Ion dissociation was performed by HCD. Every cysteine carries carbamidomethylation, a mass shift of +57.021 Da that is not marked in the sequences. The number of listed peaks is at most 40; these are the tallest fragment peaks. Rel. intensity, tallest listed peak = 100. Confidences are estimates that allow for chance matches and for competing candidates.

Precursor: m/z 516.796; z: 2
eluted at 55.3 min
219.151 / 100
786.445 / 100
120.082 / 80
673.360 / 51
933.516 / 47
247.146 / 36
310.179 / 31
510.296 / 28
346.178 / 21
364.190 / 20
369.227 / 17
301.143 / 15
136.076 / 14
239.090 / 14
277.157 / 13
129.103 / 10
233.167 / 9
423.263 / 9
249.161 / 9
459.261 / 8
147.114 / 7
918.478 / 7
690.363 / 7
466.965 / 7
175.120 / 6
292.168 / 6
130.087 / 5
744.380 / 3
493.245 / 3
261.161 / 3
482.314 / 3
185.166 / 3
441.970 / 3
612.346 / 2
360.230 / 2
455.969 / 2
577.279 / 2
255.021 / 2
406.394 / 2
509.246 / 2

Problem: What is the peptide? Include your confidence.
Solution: VFLYSLYK
Certainty: 0.99

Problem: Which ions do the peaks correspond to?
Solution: immonium F (120.08), y1-H2O (129.10), y1-NH3 (130.09), immonium Y (136.08), y1 (147.11), a2 (219.15), int(FL-CO) (233.17), b2 (247.15), int(LY-CO) (249.16), int(FL) (261.16), int(LY) (277.16), y2-H2O (292.17), y2 (310.18), int(LYS-H2O) (346.18), b3 (360.23), int(LYS) (364.19), y3 (423.26), y4 (510.30), y5 (673.36), y6 (786.45), y7 (933.52)

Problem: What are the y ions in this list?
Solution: y1, y2, y3, y4, y5, y6 and y7.

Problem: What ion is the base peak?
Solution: m/z 219.151 = a2; the first 2 residues (VF), charge 1+, minus CO.

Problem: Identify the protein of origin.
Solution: Chromodomain-helicase-DNA-binding protein 5 (CHD5, Q8TDI0), residues 737 to 744 (shared; other genes: 2).